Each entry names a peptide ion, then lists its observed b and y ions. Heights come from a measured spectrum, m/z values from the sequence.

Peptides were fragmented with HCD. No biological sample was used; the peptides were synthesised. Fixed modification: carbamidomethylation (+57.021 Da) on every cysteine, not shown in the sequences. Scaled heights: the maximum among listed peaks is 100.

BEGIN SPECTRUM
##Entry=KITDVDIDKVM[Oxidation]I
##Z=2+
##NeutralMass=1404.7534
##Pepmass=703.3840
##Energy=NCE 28
ProductMz|RelativeIntensity|ion
242.186|34|b2
279.137|71|y2
343.234|16|b3
378.206|19|y3
458.261|38|b4
506.301|24|y4
557.329|38|b5
564.319|19|b10++
621.328|33|y5
637.837|50|b11++
672.356|33|b6
734.412|26|y6
785.440|31|b7
849.439|53|y7
900.467|29|b8
948.507|31|y8
1028.562|28|b9
1063.534|21|y9
1127.631|38|b10
1164.582|100|y10
1277.666|26|y11
END SPECTRUM

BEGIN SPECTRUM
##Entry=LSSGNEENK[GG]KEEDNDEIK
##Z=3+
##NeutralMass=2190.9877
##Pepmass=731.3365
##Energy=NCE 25
ProductMz|RelativeIntensity|ion
147.113|4|y1
201.123|20|b2
260.197|8|y2
389.239|2|y3
560.262|4|y9++
588.262|3|b6
601.294|2|b10++
618.309|5|y5
665.815|2|b11++
681.331|3|y10++
730.337|3|b12++
733.336|3|y6
738.352|7|y11++
787.850|3|b13++
802.874|10|y12++
862.379|4|y7
867.395|14|y13++
924.416|14|y14++
952.927|32|y15++
966.906|11|b16++
991.421|6|y8
996.443|100|y16++
1023.448|5|b17++
1039.959|66|y17++
1073.486|3|b9
1119.516|3|y9
END SPECTRUM

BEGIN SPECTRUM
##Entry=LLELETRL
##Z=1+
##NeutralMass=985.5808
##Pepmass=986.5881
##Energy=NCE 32
ProductMz|RelativeIntensity|ion
227.175|11|b2
288.203|3|y2
356.218|23|b3
389.251|31|y3
469.302|5|b4
518.293|5|y4
598.345|5|b5
631.377|21|y5
699.392|2|b6
760.420|3|y6
855.493|11|b7
873.504|100|y7
END SPECTRUM

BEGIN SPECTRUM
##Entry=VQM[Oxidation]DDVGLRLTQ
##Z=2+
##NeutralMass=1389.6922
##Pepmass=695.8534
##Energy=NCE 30
ProductMz|RelativeIntensity|ion
147.076|33|y1
228.134|100|b2
248.124|26|y2
361.208|5|y3
375.170|15|b3
490.197|4|b4
515.753|5|b9++
517.309|29|y4
572.295|3|b10++
582.290|7|y10++
605.224|11|b5
622.819|3|b11++
630.393|12|y5
646.319|26|y11++
687.415|94|y6
704.292|4|b6
761.313|1|b7
786.483|33|y7
874.398|1|b8
901.510|20|y8
1016.537|37|y9
1030.499|5|b9
1143.583|5|b10
1163.573|63|y10
1244.630|5|b11
1291.631|1|y11
END SPECTRUM

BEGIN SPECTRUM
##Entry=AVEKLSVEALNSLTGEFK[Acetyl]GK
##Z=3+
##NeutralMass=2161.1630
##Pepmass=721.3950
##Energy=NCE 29
ProductMz|RelativeIntensity|ion
147.113|5|y1
171.113|12|b2
204.134|13|y2
261.158|1|y4++
300.155|5|b3
374.240|15|y3
404.714|3|y7++
428.250|3|b4
428.742|8|b8++
464.261|16|b9++
520.803|4|b10++
521.308|21|y4
541.334|8|b5
577.824|4|b11++
621.340|24|b12++
628.366|10|b6
650.351|10|y5
707.372|65|y6
727.435|9|b7
808.420|100|y7
856.477|17|b8
921.504|22|y8
927.515|44|b9
1008.536|20|y9
1040.599|16|b10
1122.579|17|y10
1154.642|4|b11
1235.663|1|y11
1241.674|6|b12
END SPECTRUM

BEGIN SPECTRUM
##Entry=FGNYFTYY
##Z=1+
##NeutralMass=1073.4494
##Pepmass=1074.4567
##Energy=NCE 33
ProductMz|RelativeIntensity|ion
182.081|5|y1
205.097|22|b2
319.140|100|b3
345.145|18|y2
482.203|31|b4
629.272|6|b5
730.320|3|b6
END SPECTRUM

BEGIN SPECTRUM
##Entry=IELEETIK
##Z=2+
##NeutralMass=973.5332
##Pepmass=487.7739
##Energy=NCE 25
ProductMz|RelativeIntensity|ion
147.113|4|y1
243.134|56|b2
260.197|3|y2
356.218|3|b3
361.245|3|y3
366.711|2|y6++
490.287|5|y4
619.330|16|y5
732.414|100|y6
861.456|43|y7
END SPECTRUM

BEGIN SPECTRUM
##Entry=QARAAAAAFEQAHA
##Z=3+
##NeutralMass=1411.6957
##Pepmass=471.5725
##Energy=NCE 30
ProductMz|RelativeIntensity|ion
200.103|17|b2
227.114|74|y2
285.161|20|b6++
298.151|23|y3
320.680|11|b7++
351.664|27|y6++
356.198|7|b8++
426.210|27|y4
555.252|56|y5
569.315|44|b6
607.307|82|y12++
640.353|100|b7
702.321|60|y6
711.390|98|b8
773.358|19|y7
844.395|10|y8
987.501|15|b10
END SPECTRUM

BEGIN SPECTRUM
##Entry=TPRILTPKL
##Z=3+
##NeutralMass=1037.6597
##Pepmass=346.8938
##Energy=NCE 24
ProductMz|RelativeIntensity|ion
132.102|5|y1
179.128|3|y3++
199.108|2|b2
229.652|2|y4++
234.650|4|b4++
260.197|11|y2
291.192|8|b5++
341.716|5|b6++
355.209|5|b3
357.250|40|y3
420.787|6|y7++
454.290|3|b8++
458.297|21|y4
468.293|23|b4
469.313|100|y8++
571.381|2|y5
581.377|38|b5
682.425|5|b6
END SPECTRUM

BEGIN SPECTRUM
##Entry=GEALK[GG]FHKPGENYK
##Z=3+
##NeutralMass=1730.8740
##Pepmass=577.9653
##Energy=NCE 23
ProductMz|RelativeIntensity|ion
147.113|4|y1
187.071|27|b2
258.108|18|b3
354.172|8|y6++
371.193|3|b4
418.219|8|y7++
424.219|2|y3
486.749|6|y8++
513.280|25|b8++
560.283|19|y9++
613.330|8|b5
681.352|40|y10++
707.336|44|y6
711.860|3|b12++
737.894|41|y11++
760.399|2|b6
773.412|100|y12++
793.392|8|b13++
835.431|2|y7
897.458|4|b7
1025.553|2|b8
END SPECTRUM

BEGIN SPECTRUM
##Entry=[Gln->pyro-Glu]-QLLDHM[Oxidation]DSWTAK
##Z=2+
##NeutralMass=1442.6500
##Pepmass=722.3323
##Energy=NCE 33
ProductMz|RelativeIntensity|ion
147.113|91|y1
218.150|100|y2
225.123|3|b2
319.198|62|y3
338.207|8|b3
453.234|2|b4
470.197|7|b8++
496.219|53|y8++
505.277|12|y4
553.732|24|y9++
590.293|62|b5
592.309|38|y5
610.274|8|y10++
613.761|2|b10++
707.336|29|y6
737.329|17|b6
852.356|22|b7
854.371|27|y7
939.388|28|b8
991.430|9|y8
1106.457|9|y9
1125.467|6|b9
1226.515|5|b10
1297.552|5|b11
END SPECTRUM